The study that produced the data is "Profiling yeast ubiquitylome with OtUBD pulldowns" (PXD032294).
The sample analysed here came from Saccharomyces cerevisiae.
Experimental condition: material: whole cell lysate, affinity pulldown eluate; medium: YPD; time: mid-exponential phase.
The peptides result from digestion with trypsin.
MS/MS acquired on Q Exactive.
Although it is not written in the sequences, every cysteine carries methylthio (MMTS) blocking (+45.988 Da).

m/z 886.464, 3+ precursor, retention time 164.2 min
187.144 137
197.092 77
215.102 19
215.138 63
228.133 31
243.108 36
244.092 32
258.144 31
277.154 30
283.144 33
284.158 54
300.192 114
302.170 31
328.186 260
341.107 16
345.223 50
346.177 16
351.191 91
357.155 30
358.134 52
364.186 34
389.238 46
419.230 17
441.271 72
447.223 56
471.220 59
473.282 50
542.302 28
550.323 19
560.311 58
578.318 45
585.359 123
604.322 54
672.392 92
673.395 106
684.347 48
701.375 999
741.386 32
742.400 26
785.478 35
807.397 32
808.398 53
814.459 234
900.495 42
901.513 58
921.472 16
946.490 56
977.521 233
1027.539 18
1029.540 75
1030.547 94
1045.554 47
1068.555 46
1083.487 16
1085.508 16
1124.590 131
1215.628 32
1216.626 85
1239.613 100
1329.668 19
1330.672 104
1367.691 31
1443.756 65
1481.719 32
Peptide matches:
1) TLSYLLDGTVLNQDFYIPMQGIR [99%]
Modified residues: none
Calculated mass: 2656.3571 Da
Intensity explained: 62%
Cleavages seen: 13 of 22
Source protein: Alanine/arginine aminopeptidase (AAP1, P37898)
Taxon: Saccharomyces cerevisiae
Observed mass: 2656.370 Da
Residues the ladder does not order: T1-L2, Y4-L5, L6-L11, G21-R23
Peak annotations:
187.144 a2
215.138 b2
228.133 int. LN
243.108 int. NQ
244.092 int. QD
258.144 int. GTV
277.154 int. YL
284.158 b3-H2O
302.170 b3
345.223 y3
346.177 int. LSY-H2O
351.191 y6²⁺
358.134 int. NQD
364.186 int. LSY
447.223 b4-H2O
471.220 int. LNQD
473.282 y4
550.323 a5
560.311 b5-H2O
578.318 b5
604.322 y5
673.395 b6-H2O
684.347 y11²⁺
701.375 y6
814.459 y7
946.490 b9-H2O
977.521 y8
1045.554 b10-H2O
1124.590 y9
1239.613 y10
1481.719 y12